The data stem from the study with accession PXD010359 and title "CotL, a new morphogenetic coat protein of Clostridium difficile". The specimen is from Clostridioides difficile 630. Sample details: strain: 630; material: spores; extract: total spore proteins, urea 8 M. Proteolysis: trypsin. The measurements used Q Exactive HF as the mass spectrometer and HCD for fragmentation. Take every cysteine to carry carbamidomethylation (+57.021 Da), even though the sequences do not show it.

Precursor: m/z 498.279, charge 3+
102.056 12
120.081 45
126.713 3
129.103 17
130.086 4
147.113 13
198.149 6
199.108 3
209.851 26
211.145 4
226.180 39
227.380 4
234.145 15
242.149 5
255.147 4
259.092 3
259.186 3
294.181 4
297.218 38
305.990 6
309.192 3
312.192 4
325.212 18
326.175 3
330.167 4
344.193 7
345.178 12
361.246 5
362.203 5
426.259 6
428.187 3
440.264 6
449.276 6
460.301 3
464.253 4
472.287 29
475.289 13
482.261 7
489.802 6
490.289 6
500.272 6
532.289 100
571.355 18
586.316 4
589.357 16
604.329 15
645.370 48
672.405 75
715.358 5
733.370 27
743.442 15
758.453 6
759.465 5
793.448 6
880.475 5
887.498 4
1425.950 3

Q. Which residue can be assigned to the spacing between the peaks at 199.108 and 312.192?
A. The separation is 113.084, consistent with leucine or isoleucine (L/I) at residue mass 113.084.

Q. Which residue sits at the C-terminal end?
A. Lysine (K)

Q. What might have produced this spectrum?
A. TPLTSISGFVETLK (confidence 99%)

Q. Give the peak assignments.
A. 532.29 = y10-NH3++, 120.08 = immonium F, 129.10 = y1-H2O, 589.36 = y5, 147.11 = y1, 102.06 = immonium E, 345.18 = int. SISG, 482.26 = b5-H2O, 490.29 = y4, 793.45 = y7, 500.27 = b5, 880.48 = y8, 361.25 = y3, 312.19 = b3, 130.09 = y1-NH3, 294.18 = b3-H2O, 330.17 = int. VET, 199.11 = b2
Apparently also in the isolation window: LRFDILEEIQSK, 3+, precursor 497.61. Ions: 234.15 = y2, 362.20 = y3, 475.29 = y4, 604.33 = y5, 645.37 = b5, 733.37 = y6, 758.45 = b6, 887.50 = b7